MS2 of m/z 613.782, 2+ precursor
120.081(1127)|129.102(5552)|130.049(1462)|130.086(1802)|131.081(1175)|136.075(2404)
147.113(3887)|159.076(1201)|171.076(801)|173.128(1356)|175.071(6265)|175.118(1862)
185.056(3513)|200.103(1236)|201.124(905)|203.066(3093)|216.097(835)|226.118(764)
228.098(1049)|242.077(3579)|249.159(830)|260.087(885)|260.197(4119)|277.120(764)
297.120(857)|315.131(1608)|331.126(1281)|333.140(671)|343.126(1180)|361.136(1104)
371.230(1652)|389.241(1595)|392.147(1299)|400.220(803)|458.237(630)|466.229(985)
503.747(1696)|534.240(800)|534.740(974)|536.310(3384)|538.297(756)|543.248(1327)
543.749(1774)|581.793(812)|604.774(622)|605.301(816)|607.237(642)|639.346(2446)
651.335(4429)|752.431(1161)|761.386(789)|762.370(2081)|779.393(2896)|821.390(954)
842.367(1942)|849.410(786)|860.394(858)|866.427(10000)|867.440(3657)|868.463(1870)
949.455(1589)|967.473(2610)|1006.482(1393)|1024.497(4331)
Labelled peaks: y7 (866.427), a2 (175.071), y1-H2O (129.102), y5 (651.335), y9 (1024.497), y2 (260.197), y1 (147.113), b3-H2O (242.077), b2-H2O (185.056), y4 (536.310), b2 (203.066), y6 (779.393), y8 (967.473), y6-NH3 (762.370), y1-NH3 (130.086), y9-H2O++ (503.747), y3-H2O (371.230), y3 (389.241), y8-H2O (949.455), y9-H2O (1006.482), internal-DFE (392.147), internal-SQD (331.126), internal-GT (159.076), b4-H2O (343.126), internal-GT-CO (131.081), imm(F) (120.081), b4 (361.136), b3 (260.087), internal-SQ (216.097), y6-H2O (761.386), internal-FE (277.120), a4 (333.140), precursor-H2O++ (604.774)
Peptide call: DSGTSQDFELK
ID confidence: 99%
Modified residues: none
Bond coverage: 9 of 10
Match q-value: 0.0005
Order not fixed by the main ion series: D1-S2

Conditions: Conditions of this sample: organism: Pseudodiploria clivosa; material: coral nubbin (tissue with skeleton). Enzymatic digestion was performed using trypsin. What were the spectra measured on? Orbitrap Fusion Lumos.